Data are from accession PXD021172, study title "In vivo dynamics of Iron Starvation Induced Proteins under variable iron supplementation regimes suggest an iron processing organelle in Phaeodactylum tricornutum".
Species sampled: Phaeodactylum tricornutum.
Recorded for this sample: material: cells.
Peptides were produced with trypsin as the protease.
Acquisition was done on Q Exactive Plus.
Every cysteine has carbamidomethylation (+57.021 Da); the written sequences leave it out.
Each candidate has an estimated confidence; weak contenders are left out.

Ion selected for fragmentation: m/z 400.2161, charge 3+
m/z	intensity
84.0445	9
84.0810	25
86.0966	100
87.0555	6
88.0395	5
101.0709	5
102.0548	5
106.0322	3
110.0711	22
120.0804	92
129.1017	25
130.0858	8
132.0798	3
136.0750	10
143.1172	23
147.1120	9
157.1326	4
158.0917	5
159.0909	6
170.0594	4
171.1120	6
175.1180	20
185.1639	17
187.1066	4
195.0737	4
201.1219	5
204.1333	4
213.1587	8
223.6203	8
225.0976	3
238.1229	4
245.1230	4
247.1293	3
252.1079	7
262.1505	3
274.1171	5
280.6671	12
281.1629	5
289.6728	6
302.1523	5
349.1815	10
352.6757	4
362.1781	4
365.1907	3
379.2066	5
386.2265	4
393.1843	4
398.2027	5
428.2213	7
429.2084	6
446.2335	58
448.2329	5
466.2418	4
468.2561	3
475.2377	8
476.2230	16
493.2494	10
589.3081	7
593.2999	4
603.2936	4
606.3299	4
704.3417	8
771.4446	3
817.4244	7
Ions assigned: 84.0445 [Imm-Q-NH3], 86.0966 [Imm-L/I], 87.0555 [Imm-N], 101.0709 [a1], 110.0711 [Imm-H], 120.0804 [Imm-F], 158.0917 [y1-NH3], 175.1180 [y1], 223.6203 [y4²⁺], 238.1229 [b4-H2O²⁺], 245.1230 [y2-NH3], 247.1293 [b4²⁺], 252.1079 [int HN], 262.1505 [y2], 349.1815 [y3], 362.1781 [b3-NH3], 365.1907 [int LHN], 379.2066 [b3], 428.2213 [y4-H2O], 429.2084 [y4-NH3], 446.2335 [y4], 475.2377 [b4-H2O], 476.2230 [b4-NH3], 493.2494 [b4], 589.3081 [b5-NH3], 593.2999 [y5], 606.3299 [b5]
Candidates, best first:
- QLHNIFPSSR (near certain, 99%)
Formula: C53H83N17O15
Error: +0.8 ppm
Protein: Zeta-carotene desaturase, chloroplastic/chromoplastic (ZDS, B7FPC4)
Position in protein: 485-494
Species: Phaeodactylum tricornutum
Order taken from the database: Q1-H3